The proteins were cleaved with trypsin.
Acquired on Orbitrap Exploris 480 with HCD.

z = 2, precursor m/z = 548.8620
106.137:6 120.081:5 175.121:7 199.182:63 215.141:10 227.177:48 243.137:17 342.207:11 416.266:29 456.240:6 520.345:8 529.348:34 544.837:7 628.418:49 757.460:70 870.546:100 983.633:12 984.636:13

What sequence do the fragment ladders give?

Precursor at m/z 548.8620 and 2+, hence neutral mass 1095.709 Da.

y ladder, read from the C-terminal end, beginning with water plus a proton (19.018):
y1 175.121: +156.103 = R
y(n) 416.266: +241.145 = a gap, perhaps L/I + Q
y(n) 529.348: +113.082 = L/I
y(n) 628.418: +99.070 = V
y(n) 757.460: +129.042 = E
y(n) 870.546: +113.086 = L/I
y(n) 983.633: +113.087 = L/I
Going from the last y ion to the whole peptide (MH+): 113.08 = L/I

Reading, N- to C-terminus: LLLEVL{241.145}R (unresolved stretches are given as masses). Each L may be isoleucine.

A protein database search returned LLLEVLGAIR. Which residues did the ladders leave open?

GAI accounts for the 241.145 gap (calc. 241.143).
Its calculated mass is 1095.702 Da, and the precursor gives 1095.709.

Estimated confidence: high
Annotated peaks: y1 = 175.12, a2 = 199.18, int LE-CO = 215.14, b2 = 227.18, int LE = 243.14, int LEV = 342.21, y4 = 416.27, y5 = 529.35, y6 = 628.42, y7 = 757.46, y8 = 870.55, y9 = 983.63, y9 M+1 = 984.64